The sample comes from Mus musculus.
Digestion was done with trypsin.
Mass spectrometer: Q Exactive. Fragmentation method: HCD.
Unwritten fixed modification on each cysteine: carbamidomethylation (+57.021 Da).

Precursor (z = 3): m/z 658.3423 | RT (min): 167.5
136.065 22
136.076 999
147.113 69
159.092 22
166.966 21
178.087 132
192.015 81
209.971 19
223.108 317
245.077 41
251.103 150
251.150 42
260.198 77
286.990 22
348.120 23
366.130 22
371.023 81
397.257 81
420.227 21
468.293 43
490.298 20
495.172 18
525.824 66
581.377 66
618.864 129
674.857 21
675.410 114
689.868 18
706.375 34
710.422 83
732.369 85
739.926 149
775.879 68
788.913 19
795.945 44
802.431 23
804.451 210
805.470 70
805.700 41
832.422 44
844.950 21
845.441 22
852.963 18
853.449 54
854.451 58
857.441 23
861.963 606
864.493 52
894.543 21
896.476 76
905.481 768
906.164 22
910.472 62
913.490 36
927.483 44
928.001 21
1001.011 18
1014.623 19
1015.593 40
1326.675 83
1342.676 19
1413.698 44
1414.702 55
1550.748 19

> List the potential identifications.
YSDEEIWRALELAHLK
Match confidence: 99%

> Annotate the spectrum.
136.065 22 none
136.076 999 imm(Y)
147.113 69 y1
159.092 22 imm(W)
166.966 21 none
178.087 132 none
192.015 81 none
209.971 19 none
223.108 317 a2
245.077 41 int DE
251.103 150 b2
251.150 42 int HL
260.198 77 y2
286.990 22 none
348.120 23 b3-H2O
366.130 22 b3
371.023 81 none
397.257 81 y3
420.227 21 none
468.293 43 y4
490.298 20 none
495.172 18 b4
525.824 66 y9++
581.377 66 y5
618.864 129 y10++
674.857 21 none
675.410 114 y11++
689.868 18 none
706.375 34 none
710.422 83 y6
732.369 85 none
739.926 149 y12++
775.879 68 none
788.913 19 none
795.945 44 y13-NH3++
802.431 23 none
804.451 210 y13++
805.470 70 none
805.700 41 none
832.422 44 none
844.950 21 none
845.441 22 none
852.963 18 y14-H2O++
853.449 54 y14-NH3++
854.451 58 none
857.441 23 none
861.963 606 y14++
864.493 52 none
894.543 21 y8
896.476 76 y15-H2O++
905.481 768 y15++
906.164 22 none
910.472 62 none
913.490 36 none
927.483 44 none
928.001 21 none
1001.011 18 none
1014.623 19 none
1015.593 40 none
1326.675 83 none
1342.676 19 none
1413.698 44 none
1414.702 55 none
1550.748 19 none